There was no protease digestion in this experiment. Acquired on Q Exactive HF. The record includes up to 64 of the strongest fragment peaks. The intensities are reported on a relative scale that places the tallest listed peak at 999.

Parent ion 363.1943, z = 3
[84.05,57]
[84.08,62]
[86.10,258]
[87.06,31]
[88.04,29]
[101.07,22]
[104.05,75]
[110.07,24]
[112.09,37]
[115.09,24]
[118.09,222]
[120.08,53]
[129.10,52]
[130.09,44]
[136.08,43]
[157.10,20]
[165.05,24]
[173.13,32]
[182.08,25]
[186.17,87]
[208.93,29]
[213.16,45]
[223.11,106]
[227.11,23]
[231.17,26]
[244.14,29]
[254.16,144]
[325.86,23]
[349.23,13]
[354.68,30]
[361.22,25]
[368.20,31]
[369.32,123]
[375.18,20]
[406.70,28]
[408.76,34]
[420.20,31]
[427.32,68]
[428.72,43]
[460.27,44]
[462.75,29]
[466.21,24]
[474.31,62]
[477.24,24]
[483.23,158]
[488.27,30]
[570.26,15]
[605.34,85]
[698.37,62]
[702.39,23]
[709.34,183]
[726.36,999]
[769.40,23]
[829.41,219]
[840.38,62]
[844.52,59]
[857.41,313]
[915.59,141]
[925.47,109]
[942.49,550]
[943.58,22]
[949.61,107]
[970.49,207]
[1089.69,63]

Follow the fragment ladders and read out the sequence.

Precursor at m/z 363.1943 and 3+, hence neutral mass 1086.561 Da.

The y ions, taken from the C-terminus, build up from water plus a proton (19.018):
y1 118.09: +99.07 = V
y2 231.17: +113.08 = L/I
y? 605.34: +374.17 = an open gap
Gap between the last y ion and the whole peptide (MH+): 482.23 = an open gap

b ladder, read from the N-terminal end, beginning with a proton (1.007):
b2 254.16: +253.15 = possibly P + R (order not shown)
b3 368.20: +114.04 = N
b4 483.23: +115.03 = D
b5 570.26: +87.03 = S
b6 726.36: +156.10 = R
b7 857.41: +131.05 = M
b8 970.49: +113.08 = L/I
Beyond the last b ion, up to the whole peptide (MH+, less water): 99.07 = V

So far the sequence reads [253.15]NDSRMLV, with masses in place of the unread parts. Read L as L or I.

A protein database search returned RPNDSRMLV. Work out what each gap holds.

253.15: RP, 253.154 by calculation
The whole peptide comes to 1086.560 Da, against 1086.561 measured.

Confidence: 99%
Peak identities: 726.36: b6, 942.49: a8, 857.41: b7, 86.10: L/I immonium, 118.09: y1, 829.41: a7, 970.49: b8, 709.34: b6-NH3, 483.23: b4, 254.16: b2, 605.34: y5, 104.05: M immonium, 698.37: a6, 840.38: b7-NH3, 213.16: y2-H2O, 112.09: R-NH3 immonium, 420.20: b7-H2O++, 368.20: b3, 87.06: N immonium, 488.27: SRML internal, 354.68: b6-H2O++, 244.14: SR internal, 88.04: D immonium, 231.17: y2, 477.24: b8-NH3++, 466.21: b4-NH3, 375.18: SRM internal, 570.26: b5